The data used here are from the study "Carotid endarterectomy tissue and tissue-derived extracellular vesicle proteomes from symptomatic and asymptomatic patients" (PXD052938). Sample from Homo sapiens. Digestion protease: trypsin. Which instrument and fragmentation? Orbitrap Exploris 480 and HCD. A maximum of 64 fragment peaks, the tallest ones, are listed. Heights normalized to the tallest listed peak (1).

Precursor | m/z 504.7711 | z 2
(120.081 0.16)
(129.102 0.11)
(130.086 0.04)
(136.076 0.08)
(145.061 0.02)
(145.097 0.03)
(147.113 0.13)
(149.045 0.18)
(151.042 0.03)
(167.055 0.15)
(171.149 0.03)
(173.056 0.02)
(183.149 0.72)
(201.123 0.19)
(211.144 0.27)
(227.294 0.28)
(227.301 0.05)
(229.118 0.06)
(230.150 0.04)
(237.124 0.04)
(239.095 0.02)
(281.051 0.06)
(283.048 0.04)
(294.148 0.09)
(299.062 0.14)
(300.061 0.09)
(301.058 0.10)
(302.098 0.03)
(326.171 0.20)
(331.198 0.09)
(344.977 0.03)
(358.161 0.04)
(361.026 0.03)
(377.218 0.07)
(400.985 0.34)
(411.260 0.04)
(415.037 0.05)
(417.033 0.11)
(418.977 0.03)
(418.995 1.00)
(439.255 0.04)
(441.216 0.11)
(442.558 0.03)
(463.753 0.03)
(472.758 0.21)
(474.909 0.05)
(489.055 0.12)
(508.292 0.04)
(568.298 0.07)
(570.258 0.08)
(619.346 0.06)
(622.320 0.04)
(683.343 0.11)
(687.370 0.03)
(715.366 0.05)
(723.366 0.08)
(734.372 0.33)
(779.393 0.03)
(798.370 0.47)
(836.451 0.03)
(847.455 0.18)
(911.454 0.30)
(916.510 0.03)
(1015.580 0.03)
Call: TAITTP[Oxidation]NFK
Match confidence: outside chance, 35%
Other possibilities: another sequence or form [favoured, 65%]
Measured neutral mass: 1007.528 Da
Matched peaks:
147.113 → y1
622.320 → y5
723.366 → y6
836.451 → y7
715.366 → b7
129.102 → y1-H2O
130.086 → y1-NH3
145.097 → a2
687.370 → a7
120.081 → imm(F)